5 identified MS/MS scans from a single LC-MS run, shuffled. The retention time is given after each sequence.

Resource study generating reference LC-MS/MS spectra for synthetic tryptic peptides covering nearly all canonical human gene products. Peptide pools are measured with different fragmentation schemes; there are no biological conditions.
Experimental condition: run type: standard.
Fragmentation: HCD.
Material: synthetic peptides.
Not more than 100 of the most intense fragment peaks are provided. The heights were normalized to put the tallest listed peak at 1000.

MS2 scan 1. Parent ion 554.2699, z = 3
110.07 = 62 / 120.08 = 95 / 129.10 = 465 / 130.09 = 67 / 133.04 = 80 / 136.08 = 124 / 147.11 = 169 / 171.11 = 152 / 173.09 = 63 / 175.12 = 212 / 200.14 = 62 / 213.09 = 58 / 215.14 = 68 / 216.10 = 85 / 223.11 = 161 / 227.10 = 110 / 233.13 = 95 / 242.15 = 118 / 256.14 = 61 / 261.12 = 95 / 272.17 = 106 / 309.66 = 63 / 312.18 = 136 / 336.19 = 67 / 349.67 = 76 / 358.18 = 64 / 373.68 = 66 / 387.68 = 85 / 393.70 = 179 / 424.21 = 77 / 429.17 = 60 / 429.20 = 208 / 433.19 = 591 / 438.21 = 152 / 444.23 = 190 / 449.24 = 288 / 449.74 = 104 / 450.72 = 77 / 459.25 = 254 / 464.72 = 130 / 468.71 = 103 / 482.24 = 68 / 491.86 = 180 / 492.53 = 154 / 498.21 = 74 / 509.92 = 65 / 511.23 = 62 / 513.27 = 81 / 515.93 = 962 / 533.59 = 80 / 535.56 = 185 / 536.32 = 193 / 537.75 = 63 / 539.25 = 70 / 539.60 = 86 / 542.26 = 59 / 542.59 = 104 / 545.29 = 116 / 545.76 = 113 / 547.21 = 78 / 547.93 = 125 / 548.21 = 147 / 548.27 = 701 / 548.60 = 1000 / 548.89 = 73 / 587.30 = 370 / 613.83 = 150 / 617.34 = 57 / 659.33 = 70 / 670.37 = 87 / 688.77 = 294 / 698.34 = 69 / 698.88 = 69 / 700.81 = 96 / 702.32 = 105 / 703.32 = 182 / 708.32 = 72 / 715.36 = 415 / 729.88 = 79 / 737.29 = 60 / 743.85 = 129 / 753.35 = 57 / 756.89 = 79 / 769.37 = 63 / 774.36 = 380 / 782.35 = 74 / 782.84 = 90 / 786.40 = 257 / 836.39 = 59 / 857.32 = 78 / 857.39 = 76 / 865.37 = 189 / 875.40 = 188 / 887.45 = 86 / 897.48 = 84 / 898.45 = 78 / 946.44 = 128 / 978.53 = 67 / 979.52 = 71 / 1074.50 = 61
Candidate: DTRC[+57.0215]LGATAQQFHR
Assignment confidence: almost certain, 99%
Peak labels:
- 110.07: immonium H
- 120.08: immonium F
- 133.04: immonium C(cam)
- 171.11: int LG
- 173.09: int AT
- 175.12: y(1)
- 242.15: int LGA
- 312.18: y(2)
- 349.67: y(5)-NH3++
- 358.18: y(5)++
- 387.68: b(7)++
- 393.70: y(6)++
- 429.20: b(8)-H2O++
- 438.21: b(8)++
- 444.23: y(7)++
- 459.25: y(3)
- 464.72: b(9)-H2O++
- 515.93: y(13)+++
- 537.75: b(10)++
- 548.27: precursor-H2O+++
- 548.60: precursor-NH3+++
- 587.30: y(4)
- 698.34: y(5)-NH3
- 703.32: b(6)
- 715.36: y(5)
- 743.85: b(13)++
- 769.37: y(6)-NH3
- 774.36: b(7)
- 786.40: y(6)
- 857.39: b(8)-H2O
- 875.40: b(8)
- 887.45: y(7)
- 946.44: b(9)
- 1074.50: b(10)
RT: 21.9 min

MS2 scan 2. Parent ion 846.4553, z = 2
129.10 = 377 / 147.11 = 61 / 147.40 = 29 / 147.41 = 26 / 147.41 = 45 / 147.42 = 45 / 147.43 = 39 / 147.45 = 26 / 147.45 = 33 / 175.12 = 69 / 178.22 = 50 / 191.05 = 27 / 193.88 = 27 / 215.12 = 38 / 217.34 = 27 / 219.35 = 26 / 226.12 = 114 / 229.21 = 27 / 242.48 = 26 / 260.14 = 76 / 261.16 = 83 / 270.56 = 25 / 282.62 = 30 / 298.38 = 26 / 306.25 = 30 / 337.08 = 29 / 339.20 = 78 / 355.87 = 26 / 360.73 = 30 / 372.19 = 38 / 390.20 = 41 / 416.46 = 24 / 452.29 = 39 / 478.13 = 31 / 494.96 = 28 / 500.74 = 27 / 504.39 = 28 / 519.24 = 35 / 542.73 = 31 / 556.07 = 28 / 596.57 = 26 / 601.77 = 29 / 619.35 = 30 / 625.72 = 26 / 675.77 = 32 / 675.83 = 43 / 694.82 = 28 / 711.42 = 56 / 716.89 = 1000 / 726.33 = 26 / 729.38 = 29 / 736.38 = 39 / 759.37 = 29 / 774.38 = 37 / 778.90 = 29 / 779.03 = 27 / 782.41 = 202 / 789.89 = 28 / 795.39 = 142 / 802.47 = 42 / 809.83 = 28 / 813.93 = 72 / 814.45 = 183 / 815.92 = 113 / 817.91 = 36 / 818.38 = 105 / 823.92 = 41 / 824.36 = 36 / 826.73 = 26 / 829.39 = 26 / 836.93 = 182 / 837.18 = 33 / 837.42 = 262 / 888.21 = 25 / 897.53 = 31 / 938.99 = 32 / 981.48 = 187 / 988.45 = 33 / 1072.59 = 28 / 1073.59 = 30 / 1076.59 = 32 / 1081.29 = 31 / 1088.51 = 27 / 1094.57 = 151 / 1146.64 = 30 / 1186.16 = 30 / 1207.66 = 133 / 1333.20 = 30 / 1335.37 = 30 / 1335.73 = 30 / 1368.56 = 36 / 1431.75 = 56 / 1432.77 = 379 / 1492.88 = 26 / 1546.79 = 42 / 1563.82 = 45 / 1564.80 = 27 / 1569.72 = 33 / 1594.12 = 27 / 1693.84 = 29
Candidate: KMPQLLSVYLEENK
Assignment confidence: almost certain, 99%
Peak labels:
- 129.10: y(1)-H2O
- 147.11: y(1)
- 226.12: int PQ
- 260.14: b(2)
- 261.16: y(2)
- 339.20: int PQL
- 372.19: y(3)-H2O
- 390.20: y(3)
- 452.29: int PQLL
- 519.24: y(4)
- 711.42: b(6)
- 716.89: y(12)++
- 782.41: y(13)++
- 795.39: y(6)
- 897.53: b(8)
- 981.48: y(8)
- 1094.57: y(9)
- 1207.66: y(10)
- 1335.73: y(11)
- 1431.75: b(12)
- 1432.77: y(12)
- 1546.79: y(13)-NH3
- 1563.82: y(13)
RT: 43.6 min

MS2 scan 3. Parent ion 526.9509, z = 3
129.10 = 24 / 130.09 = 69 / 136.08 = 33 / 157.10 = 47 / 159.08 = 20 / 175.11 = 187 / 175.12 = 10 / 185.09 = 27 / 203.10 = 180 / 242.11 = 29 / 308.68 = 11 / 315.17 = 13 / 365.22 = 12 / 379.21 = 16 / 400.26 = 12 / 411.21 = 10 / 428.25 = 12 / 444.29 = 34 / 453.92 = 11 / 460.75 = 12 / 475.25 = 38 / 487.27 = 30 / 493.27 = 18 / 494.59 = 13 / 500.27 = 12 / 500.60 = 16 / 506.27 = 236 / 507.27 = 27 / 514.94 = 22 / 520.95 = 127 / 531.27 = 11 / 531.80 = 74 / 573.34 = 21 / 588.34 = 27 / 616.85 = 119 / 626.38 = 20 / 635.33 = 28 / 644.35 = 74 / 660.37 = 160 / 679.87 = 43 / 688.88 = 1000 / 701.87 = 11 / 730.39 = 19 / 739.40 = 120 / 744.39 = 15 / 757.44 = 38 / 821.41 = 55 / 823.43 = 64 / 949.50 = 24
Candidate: TTGSGLLKWQQGFR
Assignment confidence: almost certain, 99%
Peak labels:
- 159.08: int TG
- 175.11: a(2)
- 175.12: y(1)
- 185.09: b(2)-H2O
- 203.10: b(2)
- 242.11: b(3)-H2O
- 315.17: int GSGL
- 379.21: y(3)
- 411.21: y(6)++
- 475.25: y(7)++
- 493.27: y(13)+++
- 507.27: y(4)
- 520.95: precursor-H2O+++
- 531.80: y(8)++
- 588.34: y(9)++
- 616.85: y(10)++
- 635.33: y(5)
- 660.37: y(11)++
- 679.87: y(12)-H2O++
- 688.88: y(12)++
- 730.39: y(13)-H2O++
- 739.40: y(13)++
- 821.41: y(6)
- 949.50: y(7)
RT: 36.7 min

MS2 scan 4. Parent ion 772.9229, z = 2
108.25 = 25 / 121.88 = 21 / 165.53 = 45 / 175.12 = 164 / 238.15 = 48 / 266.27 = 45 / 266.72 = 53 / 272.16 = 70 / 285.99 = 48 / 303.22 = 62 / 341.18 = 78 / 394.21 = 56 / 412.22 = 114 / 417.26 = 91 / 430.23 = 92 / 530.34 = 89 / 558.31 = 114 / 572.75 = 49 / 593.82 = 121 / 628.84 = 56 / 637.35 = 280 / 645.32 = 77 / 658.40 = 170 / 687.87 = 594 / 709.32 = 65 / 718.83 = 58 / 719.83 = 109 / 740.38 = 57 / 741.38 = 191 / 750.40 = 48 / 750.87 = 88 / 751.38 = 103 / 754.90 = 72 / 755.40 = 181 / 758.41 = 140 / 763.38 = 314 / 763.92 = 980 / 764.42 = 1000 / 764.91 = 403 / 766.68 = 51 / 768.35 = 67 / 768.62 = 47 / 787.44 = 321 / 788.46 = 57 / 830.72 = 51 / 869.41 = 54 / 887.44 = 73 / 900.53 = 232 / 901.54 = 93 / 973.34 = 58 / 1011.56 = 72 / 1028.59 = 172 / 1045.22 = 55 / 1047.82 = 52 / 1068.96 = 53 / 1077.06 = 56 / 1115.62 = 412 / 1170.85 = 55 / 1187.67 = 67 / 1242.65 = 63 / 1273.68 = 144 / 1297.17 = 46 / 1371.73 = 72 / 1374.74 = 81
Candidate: GLTSASQLEQLNKR
Assignment confidence: almost certain, 99%
Peak labels:
- 175.12: y(1)
- 272.16: b(3)
- 303.22: y(2)
- 341.18: b(4)-H2O
- 412.22: b(5)-H2O
- 417.26: y(3)
- 430.23: b(5)
- 530.34: y(4)
- 558.31: y(9)++
- 593.82: y(10)++
- 637.35: y(11)++
- 645.32: b(7)
- 658.40: y(5)
- 687.87: y(12)++
- 741.38: b(8)-NH3
- 758.41: b(8)
- 763.92: precursor-H2O++
- 764.42: precursor-H2O++ isotope
- 787.44: y(6)
- 887.44: b(9)
- 900.53: y(7)
- 1011.56: y(8)-NH3
- 1028.59: y(8)
- 1115.62: y(9)
- 1242.65: b(12)
- 1273.68: y(11)
- 1374.74: y(12)
RT: 28.5 min

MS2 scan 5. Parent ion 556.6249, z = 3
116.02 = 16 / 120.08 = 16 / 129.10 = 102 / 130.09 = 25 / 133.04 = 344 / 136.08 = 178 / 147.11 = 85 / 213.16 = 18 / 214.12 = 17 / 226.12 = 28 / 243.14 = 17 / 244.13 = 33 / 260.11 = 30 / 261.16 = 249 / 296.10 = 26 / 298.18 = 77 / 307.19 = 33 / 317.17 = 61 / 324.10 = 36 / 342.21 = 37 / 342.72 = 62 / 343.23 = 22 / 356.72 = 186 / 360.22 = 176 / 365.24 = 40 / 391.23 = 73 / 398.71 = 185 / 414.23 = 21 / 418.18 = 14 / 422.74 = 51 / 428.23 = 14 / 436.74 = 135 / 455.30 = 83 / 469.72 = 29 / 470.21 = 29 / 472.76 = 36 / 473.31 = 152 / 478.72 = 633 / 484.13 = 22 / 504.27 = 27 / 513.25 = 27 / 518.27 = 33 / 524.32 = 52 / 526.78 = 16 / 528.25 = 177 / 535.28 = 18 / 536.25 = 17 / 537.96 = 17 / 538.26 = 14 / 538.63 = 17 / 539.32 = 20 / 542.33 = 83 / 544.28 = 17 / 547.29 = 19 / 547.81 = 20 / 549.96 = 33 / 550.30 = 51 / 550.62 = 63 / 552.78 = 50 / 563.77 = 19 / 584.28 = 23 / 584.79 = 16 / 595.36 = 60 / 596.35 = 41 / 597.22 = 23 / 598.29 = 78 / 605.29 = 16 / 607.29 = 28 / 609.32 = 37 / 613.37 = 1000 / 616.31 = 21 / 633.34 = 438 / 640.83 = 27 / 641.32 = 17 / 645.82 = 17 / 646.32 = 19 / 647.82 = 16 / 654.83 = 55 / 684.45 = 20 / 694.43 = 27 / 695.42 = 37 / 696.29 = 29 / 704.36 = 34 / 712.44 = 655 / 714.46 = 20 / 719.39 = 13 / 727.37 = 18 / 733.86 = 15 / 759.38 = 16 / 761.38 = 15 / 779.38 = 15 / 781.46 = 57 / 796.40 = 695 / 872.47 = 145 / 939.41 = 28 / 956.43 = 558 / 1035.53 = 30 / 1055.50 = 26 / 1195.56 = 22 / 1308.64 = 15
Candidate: KNVLSAVC[+57.0215]YC[+57.0215]IVNK
Assignment confidence: almost certain, 99%
Peak labels:
- 129.10: y(1)-H2O
- 130.09: y(1)-NH3
- 133.04: immonium C(cam)
- 136.08: immonium Y
- 147.11: y(1)
- 213.16: int VL
- 214.12: int NV
- 226.12: b(2)-NH3
- 243.14: b(2)
- 244.13: y(2)-NH3
- 260.11: int VC[+57.0215]
- 261.16: y(2)
- 296.10: int C[+57.0215]Y-CO
- 298.18: b(6)-H2O++
- 307.19: b(6)++
- 317.17: y(5)++
- 324.10: int C[+57.0215]Y
- 342.21: b(3)
- 356.72: b(7)++
- 360.22: y(3)
- 398.71: y(6)++
- 418.18: int SAVC[+57.0215]
- 428.23: b(8)-NH3++
- 436.74: b(8)++
- 455.30: b(4)
- 473.31: y(4)
- 478.72: y(7)++
- 484.13: int C[+57.0215]YC[+57.0215]
- 518.27: b(9)++
- 524.32: b(5)-H2O
- 528.25: y(8)++
- 536.25: int YC[+57.0215]IV
- 542.33: b(5)
- 550.62: precursor-H2O+++
- 563.77: y(9)++
- 595.36: b(6)-H2O
- 597.22: int C[+57.0215]YC[+57.0215]I
- 598.29: b(10)++
- 607.29: y(10)++
- 613.37: b(6)
- 616.31: y(5)-NH3
- 633.34: y(5)
- 645.82: b(11)-H2O++
- 646.32: b(11)-NH3++
- 654.83: b(11)++
- 704.36: b(12)++
- 712.44: b(7)
- 761.38: b(13)++
- 779.38: y(6)-NH3
- 796.40: y(6)
- 872.47: b(8)
- 939.41: y(7)-NH3
- 956.43: y(7)
- 1035.53: b(9)
- 1055.50: y(8)
- 1195.56: b(10)
- 1308.64: b(11)
RT: 36.8 min